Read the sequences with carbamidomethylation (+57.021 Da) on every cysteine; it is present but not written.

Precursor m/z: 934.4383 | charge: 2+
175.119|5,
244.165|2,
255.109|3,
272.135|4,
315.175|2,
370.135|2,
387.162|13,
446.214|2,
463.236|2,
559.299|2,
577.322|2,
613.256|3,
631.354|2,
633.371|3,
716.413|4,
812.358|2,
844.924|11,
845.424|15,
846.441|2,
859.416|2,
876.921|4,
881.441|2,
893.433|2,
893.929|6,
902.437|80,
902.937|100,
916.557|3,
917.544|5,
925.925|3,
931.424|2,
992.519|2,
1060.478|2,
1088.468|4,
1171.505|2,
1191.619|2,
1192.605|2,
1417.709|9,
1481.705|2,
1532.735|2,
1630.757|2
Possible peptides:
#1 DRDPEAQFEM[+15.9949]PYVVR, probability 90%
Theoretical neutral mass: 1866.8570 Da
Precursor error: +2.7 ppm
Interpreted peaks: 175.12 y1+ | 255.11 b2-NH3+ | 272.14 b2+ | 370.14 b3-NH3+ | 387.16 b3+ | 613.26 b5+ | 633.37 y5+ | 812.36 b7+ | 844.92 y14-CH4SO++ | 845.42 y14-CH4SO++ M+1 | 876.92 y14++ | 902.44 prec-CH4SO++ | 902.94 prec-CH4SO++ M+1 | 925.93 prec-NH3++ | 992.52 y8-CH4SO+ | 1088.47 b9+ | 1171.51 b10-CH4SO+ | 1191.62 y10-CH4SO+ | 1417.71 y12-CH4SO+ | 1481.71 y12+ | 1532.74 y13-CH4SO+

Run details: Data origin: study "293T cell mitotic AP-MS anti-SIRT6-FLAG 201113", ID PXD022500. Sample source (organism): Homo sapiens. Paclitaxel-arrested 293T cells lysed, anti-FLAG immunoprecipitation, SDS-PAGE, in-gel tryptic digestion; nano-LC C18 120 min gradient, Q Exactive HF-X DDA, ion trap CID MS/MS; Sequest HT/Proteome Discoverer and SAINT scoring. Sample conditions: strain: HEK293T; material: cells; treatment: paclitaxel (mitotic arrest); time: mitosis; medium: DMEM with 10% fetal bovine serum; extract: anti-FLAG immunoprecipitation, in-gel digest. Digestion of the proteins employed trypsin. Ion dissociation was performed by HCD.